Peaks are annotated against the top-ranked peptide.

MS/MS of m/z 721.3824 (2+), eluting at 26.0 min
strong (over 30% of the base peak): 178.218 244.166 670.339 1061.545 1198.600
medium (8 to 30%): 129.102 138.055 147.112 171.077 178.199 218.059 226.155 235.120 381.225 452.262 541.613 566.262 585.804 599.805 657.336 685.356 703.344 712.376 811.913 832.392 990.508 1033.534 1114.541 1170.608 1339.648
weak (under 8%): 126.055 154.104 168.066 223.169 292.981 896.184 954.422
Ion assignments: y1 at 147.11, y2 at 244.17, y3 at 381.23, y4 at 452.26, b9 at 990.51, b10 at 1061.55, b11 at 1198.60, b11^2 at 599.81, y1-H2O at 129.10, y2-H2O at 226.16, a11 at 1170.61, prec-H2O^2 at 712.38, int(HP) at 235.12
Rank 1: GLRQGYSVEAHPK (90%)
PTMs: none
Explained intensity: 51%
Source protein: Pentraxin family member (APCS, F7H1V9)
Location: 137-149
Species: Macaca mulatta
Stretches of unproven order: G1-E9

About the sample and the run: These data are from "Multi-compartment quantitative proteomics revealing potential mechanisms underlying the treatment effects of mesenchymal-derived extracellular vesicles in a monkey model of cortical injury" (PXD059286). Species: Macaca mulatta. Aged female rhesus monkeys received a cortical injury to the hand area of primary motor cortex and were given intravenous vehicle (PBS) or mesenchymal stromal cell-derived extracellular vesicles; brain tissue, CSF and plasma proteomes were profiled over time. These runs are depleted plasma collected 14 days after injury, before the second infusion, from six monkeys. Experimental condition: material: depleted plasma; health: cortical injury of primary motor cortex; time: 14 days after injury (before second infusion). The protein sample was treated with trypsin for digestion. The mass spectrometer used was Orbitrap Fusion Lumos, with HCD as the fragmentation method.